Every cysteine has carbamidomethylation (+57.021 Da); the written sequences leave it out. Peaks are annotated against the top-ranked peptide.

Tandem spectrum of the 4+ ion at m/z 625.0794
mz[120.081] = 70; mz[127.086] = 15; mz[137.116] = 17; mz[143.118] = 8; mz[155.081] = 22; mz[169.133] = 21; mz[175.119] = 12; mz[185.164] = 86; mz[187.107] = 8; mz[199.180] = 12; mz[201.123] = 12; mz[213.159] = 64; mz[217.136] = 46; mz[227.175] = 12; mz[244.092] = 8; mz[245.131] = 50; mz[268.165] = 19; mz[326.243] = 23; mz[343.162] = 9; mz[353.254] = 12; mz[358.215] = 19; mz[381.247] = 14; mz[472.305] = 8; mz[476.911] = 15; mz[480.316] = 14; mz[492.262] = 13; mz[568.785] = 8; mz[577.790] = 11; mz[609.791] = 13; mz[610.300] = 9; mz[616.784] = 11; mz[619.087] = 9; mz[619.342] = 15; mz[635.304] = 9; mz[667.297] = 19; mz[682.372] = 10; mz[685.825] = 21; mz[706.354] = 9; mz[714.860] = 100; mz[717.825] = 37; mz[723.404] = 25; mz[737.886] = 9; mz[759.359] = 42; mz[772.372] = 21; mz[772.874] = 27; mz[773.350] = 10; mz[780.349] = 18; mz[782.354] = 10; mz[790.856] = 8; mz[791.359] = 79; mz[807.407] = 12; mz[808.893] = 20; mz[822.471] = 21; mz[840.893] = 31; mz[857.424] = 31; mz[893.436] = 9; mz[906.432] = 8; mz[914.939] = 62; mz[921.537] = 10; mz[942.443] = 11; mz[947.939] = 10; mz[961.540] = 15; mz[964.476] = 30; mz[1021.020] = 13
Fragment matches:
175.119,y1 +R
682.372,y5
714.860,y11(2+)
476.911,y11(3+)
772.372,y12(2+) +D
857.424,y14(2+) +GI
914.939,y15(2+) +D
610.300,y15(3+)
964.476,y16(2+) +V
1021.020,y17(2+) +L
213.159,b2 +VL
326.243,b3 +L
706.354,y11-NH3(2+)
906.432,y15-NH3(2+)
185.164,a2
199.180,int(LL-CO)
217.136,int(LM-CO)
227.175,int(LL)
245.131,int(LM)
358.215,int(LLM)
120.081,immonium F
772.874,y12(2+) iso1
Likeliest peptide: VLLMLVDGIDPNFKMEHQNKR, probability 99%
Explained intensity: 51%
Stretches of unproven order: V1-L2, G8-I9, P11-E16, H17-K20

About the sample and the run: The analysed material came from Homo sapiens. Conditions of this sample: extract: whole proteome; method: triplex SILAC (light/medium/heavy), basic reversed-phase fractionation, Q Exactive; silac mix: light lenalidomide 1 uM, medium lenalidomide 10 uM, heavy DMSO; fraction: 08. Cleavage enzyme: trypsin. Tandem mass spectra were obtained by HCD.